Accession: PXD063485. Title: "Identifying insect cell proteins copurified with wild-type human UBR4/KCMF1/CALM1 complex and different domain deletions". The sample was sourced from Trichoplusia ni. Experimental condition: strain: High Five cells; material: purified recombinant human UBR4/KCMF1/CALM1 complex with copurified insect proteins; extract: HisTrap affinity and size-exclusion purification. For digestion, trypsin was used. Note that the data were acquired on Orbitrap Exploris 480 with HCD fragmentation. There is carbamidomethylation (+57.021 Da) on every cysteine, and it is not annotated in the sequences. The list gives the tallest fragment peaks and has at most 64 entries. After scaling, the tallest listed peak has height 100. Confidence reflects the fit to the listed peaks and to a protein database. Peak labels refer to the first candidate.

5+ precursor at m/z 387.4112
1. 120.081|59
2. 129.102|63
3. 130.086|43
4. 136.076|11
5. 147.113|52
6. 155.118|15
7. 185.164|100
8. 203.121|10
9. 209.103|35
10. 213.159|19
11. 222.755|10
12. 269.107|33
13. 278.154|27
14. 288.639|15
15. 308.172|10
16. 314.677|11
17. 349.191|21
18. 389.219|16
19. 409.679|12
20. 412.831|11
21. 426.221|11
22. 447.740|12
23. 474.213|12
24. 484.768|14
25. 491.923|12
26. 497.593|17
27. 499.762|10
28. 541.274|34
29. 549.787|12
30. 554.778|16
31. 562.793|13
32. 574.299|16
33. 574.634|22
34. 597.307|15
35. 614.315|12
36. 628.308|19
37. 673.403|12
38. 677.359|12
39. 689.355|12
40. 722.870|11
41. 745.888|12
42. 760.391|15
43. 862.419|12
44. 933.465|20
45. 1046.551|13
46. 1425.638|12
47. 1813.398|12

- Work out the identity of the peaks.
  y1 +K (147.113) | y2 +M (278.154) | y3 +A (349.191) | y5 +TF (597.307) | y7 +HQ (862.419) | y8 +A (933.465) | y9 +I (1046.551) | y12++ +AHV (677.359) | y13++ +H (745.888) | y13+++ (497.593) | y14+++ +M (541.274) | y15+++ +V (574.299) | b2 +VL (213.159) | y1-H2O (129.102) | y1-NH3 (130.086) | a2 (185.164) | internal HA (209.103) | internal MH (269.107) | internal AHV (308.172) | Imm-F (120.081) | y15+++ iso1 (574.634)

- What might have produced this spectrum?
  VLVMHAHVIAHQTFAMK (prob. 99%)

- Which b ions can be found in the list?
  b2.

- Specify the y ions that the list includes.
  y1, y2, y3, y5, y7, y8, y9, y12, y13, y14 and y15.

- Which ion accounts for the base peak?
  m/z 185.164 is due to a2, that is, the first 2 residues (VL), charge 1+, minus CO.